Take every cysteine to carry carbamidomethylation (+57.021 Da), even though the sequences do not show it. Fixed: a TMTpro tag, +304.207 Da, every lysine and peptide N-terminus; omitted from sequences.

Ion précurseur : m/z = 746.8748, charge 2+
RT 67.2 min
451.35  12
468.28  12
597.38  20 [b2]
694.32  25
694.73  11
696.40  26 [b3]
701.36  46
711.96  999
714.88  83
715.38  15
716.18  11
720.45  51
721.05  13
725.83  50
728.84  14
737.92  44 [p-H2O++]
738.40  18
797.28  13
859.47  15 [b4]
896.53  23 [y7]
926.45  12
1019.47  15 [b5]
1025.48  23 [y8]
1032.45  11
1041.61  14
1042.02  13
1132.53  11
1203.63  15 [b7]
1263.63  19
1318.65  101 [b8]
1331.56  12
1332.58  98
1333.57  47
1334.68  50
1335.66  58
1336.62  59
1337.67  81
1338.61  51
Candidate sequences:
- YEVYCLADR, probable
Mods: only the fixed ones
Precursor error: -0.1 ppm
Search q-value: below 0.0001
Protein match: non-specific serine/threonine protein kinase (KY5_2389c, A0A291Q7F2)
Taxon: Streptomyces formicae
Observed mass: 1491.735 Da
Order not shown by the fragments: L6-A7

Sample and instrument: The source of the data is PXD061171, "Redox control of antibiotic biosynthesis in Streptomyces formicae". Sample: Streptomyces formicae. Sample details: material: whole-cell biomass; medium: SFM agar; time: 5 days growth. The peptides result from digestion with trypsin. Acquired on Orbitrap Eclipse with CID. Fragment m/z values are accurate only to about 0.5.